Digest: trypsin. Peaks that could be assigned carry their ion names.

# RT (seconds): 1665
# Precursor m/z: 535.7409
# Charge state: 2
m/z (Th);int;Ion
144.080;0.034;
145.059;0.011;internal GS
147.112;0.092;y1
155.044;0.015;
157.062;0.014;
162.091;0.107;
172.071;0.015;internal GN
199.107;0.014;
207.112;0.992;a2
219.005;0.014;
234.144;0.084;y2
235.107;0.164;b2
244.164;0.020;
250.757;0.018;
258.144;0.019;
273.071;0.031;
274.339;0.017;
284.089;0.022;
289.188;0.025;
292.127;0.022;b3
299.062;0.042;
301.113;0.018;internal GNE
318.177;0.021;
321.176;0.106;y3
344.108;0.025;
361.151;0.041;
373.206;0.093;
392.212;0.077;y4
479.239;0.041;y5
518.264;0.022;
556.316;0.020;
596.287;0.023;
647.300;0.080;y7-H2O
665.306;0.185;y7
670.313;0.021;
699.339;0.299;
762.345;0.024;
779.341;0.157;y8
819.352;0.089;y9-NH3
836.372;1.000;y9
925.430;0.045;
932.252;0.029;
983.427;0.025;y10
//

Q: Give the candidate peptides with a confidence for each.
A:
#1 SFGNEGSASSK	99%

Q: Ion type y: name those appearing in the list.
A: y1, y2, y3, y4, y5, y7, y8, y9 and y10.

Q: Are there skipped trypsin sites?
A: Missed cleavages: none.

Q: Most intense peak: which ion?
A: The peak at m/z 836.372 is the ion y9, which here means the last 9 residues (GNEGSASSK), charge 1+.

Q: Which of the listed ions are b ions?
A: b2 and b3.